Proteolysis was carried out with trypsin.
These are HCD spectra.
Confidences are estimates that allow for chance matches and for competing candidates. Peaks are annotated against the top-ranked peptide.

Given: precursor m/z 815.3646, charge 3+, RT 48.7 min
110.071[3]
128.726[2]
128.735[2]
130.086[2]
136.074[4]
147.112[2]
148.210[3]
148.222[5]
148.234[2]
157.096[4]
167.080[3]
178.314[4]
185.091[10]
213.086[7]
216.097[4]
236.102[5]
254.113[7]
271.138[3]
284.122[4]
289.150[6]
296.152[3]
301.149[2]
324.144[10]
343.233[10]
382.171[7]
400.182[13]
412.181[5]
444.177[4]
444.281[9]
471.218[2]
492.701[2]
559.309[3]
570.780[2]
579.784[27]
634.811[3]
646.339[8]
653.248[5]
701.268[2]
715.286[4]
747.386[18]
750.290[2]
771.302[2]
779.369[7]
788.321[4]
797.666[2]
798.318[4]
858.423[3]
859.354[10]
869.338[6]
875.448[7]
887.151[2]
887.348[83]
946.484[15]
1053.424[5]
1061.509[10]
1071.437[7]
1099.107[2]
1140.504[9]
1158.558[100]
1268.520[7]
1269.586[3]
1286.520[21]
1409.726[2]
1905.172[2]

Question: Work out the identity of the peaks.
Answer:
147.11  y1
343.23  y3
444.28  y4
559.31  y5
646.34  y6
747.39  y7
875.45  y8
946.48  y9
1061.51  y10
1158.56  y11
579.78  y11++
779.37  y15++
324.14  b2
653.25  b4
887.35  b6
444.18  b6++
492.70  b7++
1071.44  b8
1286.52  b10
130.09  y1-NH3
858.42  y8-NH3
570.78  y11-H2O++
1269.59  y12-NH3
634.81  y12-H2O++
869.34  b6-H2O
1053.42  b8-H2O
1268.52  b10-H2O
296.15  a2
859.35  a6
157.10  int(PS-CO)
167.08  int(PS-H2O)
185.09  int(PS)
213.09  int(PD)
216.10  int(SQ)
284.12  int(PDA)
301.15  int(AQT)
400.18  int(PSSQ)
412.18  int(QPDA)
110.07  immonium H
136.07  immonium Y

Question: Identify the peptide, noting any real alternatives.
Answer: HWTC[Nethylmaleimide]YAPSSQPDAQTSDTPVK
Confidence: high